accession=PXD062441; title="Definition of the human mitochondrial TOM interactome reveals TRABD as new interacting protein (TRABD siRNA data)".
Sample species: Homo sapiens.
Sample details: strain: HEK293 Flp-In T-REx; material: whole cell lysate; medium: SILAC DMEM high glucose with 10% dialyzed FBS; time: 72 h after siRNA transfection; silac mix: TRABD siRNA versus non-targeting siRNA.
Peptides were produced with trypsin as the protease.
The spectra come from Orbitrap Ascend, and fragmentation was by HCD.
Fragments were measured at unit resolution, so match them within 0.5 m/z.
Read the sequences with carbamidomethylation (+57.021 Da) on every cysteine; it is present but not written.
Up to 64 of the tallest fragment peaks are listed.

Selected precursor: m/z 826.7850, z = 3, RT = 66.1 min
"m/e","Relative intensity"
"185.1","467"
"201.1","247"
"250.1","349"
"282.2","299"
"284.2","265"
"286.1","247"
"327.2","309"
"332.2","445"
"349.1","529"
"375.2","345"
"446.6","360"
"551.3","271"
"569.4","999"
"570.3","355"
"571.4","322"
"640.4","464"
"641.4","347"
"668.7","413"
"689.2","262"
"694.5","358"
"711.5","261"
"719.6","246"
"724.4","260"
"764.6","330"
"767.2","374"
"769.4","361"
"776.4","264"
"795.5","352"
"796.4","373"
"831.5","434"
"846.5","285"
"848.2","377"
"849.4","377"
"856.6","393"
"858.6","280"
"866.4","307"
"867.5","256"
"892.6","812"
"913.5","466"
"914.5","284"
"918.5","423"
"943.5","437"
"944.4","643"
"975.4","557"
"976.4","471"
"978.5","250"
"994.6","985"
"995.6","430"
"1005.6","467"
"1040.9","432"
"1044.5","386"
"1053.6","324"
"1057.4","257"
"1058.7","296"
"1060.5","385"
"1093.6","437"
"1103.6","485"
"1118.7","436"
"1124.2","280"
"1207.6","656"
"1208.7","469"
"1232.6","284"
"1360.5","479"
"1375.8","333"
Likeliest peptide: LLR(+10)EELQLLQEQGSYVGEVVR(+10), probability 0.99
Formula: C96[13C]12H180N22[15N]8O35
Theoretical neutral mass: 2477.3393 Da
Error: -2.5 ppm
Backbone bonds with an ion: 12 of 20
Protein match: 26S proteasome regulatory subunit 8 (PSMC5, P62195)
Organism: Homo sapiens
Precursor neutral mass: 2477.333 Da
Explained peaks: 185.1 [y1], 284.2 [y2], 569.4 [y5], 831.5 [y7], 918.5 [y8], 975.4 [y9], 1103.6 [y10], 1232.6 [y11], 1360.5 [y12], 764.6 [b6], 892.6 [b7], 1005.6 [b8], 1118.7 [b9], 1375.8 [b11], 551.3 [y5-H2O], 570.3 [y5 M+1]